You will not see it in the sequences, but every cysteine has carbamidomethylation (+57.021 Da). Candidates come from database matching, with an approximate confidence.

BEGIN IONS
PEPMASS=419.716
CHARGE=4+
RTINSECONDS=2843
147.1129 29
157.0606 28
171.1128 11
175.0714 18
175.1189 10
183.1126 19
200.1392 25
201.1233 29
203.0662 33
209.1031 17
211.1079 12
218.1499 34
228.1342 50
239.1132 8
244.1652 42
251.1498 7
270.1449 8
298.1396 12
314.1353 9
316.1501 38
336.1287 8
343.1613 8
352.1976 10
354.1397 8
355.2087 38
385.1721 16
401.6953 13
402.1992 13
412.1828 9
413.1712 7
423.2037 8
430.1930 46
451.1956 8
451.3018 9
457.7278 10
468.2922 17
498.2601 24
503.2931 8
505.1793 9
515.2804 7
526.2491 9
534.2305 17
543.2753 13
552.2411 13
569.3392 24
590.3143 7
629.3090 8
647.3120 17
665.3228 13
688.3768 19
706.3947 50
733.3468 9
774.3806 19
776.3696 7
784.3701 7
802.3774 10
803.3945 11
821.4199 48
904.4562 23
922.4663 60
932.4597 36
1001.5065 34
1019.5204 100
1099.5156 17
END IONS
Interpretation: SDLNINPTDHTIHAK
Confidence in the match: 99%
Bond coverage: 13 of 14
Protein match: Uncharacterized protein (g.14506, A0A1B6FAK4)
Residues: 22-36
Neutral mass: 1674.835 Da
Residues whose order the peaks leave open: S1-D2
Peak labels:
m/z 1019.5204: y9
m/z 922.4663: y8
m/z 228.1342: internal LN
m/z 706.3947: y6
m/z 821.4199: y7
m/z 430.1930: b4
m/z 316.1501: b3
m/z 355.2087: y3
m/z 1001.5065: y9-H2O
m/z 218.1499: y2
m/z 203.0662: b2
m/z 201.1233: y2-NH3
m/z 147.1129: y1
m/z 200.1392: y2-H2O
m/z 569.3392: y5
m/z 904.4562: y8-H2O
m/z 175.0714: a2
m/z 209.1031: internal HA
m/z 468.2922: y4
m/z 552.2411: internal PTDHT
m/z 665.3228: internal PTDHTI
m/z 402.1992: a4
m/z 543.2753: b5
m/z 298.1396: b3-H2O
m/z 352.1976: internal HTI
m/z 526.2491: b5-NH3
m/z 314.1353: internal PTD
m/z 412.1828: b4-H2O
m/z 343.1613: internal DLN
m/z 451.1956: internal PTDH
m/z 239.1132: internal HT
m/z 354.1397: internal TDH
m/z 336.1287: internal TDH-H2O
m/z 515.2804: a5
m/z 251.1498: internal IH
m/z 413.1712: b4-NH3

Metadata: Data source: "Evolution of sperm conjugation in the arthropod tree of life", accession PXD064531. The sample: organism: Cuerna striata; material: spermatostyles (pooled from several males); extract: SDS-PAGE gel slice, in-gel tryptic digest; fraction: gel slice 2. Enzyme: trypsin. Tandem mass spectra were obtained on Orbitrap Fusion Lumos.